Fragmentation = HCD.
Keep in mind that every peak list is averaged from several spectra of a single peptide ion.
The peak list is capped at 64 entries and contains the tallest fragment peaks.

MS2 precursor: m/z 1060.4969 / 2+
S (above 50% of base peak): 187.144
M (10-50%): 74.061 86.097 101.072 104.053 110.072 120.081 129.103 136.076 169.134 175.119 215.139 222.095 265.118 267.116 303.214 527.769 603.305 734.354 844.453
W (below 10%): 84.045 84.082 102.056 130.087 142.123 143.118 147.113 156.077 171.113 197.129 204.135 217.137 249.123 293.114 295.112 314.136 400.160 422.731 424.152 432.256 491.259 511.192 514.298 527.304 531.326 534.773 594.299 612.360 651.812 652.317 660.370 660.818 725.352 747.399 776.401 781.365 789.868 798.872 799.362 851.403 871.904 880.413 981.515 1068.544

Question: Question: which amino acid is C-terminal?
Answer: R = arginine.

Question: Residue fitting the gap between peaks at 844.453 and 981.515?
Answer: Observed difference: 137.062. Matching residue: histidine (H). Residue mass: 137.059.

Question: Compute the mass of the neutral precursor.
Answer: Neutral mass: 2118.979 Da; formula: (m/z − 1.00728) × 2.

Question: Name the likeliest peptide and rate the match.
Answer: TLM[+15.9949]YEFNHSHPSEVEKR - confident, 98%

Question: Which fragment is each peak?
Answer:
- y1, 175.119
- y2, 303.214
- y3, 432.256
- y4, 531.326
- y5, 660.370
- y6, 747.399
- y7, 844.453
- y8, 981.515
- y8++, 491.259
- y9, 1068.544
- y9++, 534.773
- y10++, 603.305
- b2, 215.139
- y4-NH3, 514.298
- y10-H2O++, 594.299
- y11-NH3++, 651.812
- y12-NH3++, 725.352
- y13-NH3++, 789.868
- b2-H2O, 197.129
- b7-CH4SO, 851.403
- a1, 74.061
- a2, 187.144
- int. YE-CO, 265.118
- int. YE, 293.114
- int. PSE, 314.136
- immonium E-H2O, 84.045
- immonium K-NH3, 84.082
- immonium L/I, 86.097
- immonium E, 102.056
- immonium M, 104.053
- immonium H, 110.072
- immonium F, 120.081
- immonium Y, 136.076
- y11-NH3++ M+1, 652.317

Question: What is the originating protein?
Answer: Galactoside O-acetyltransferase (lacA, P07464), residues 31 to 47.

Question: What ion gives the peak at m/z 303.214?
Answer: mz=303.214; ion=y2; description=the last 2 residues (KR), charge 1+

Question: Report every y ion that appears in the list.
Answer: y1, y2, y3, y4, y5, y6, y7, y8, y9 and y10.

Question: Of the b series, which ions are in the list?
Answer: b2.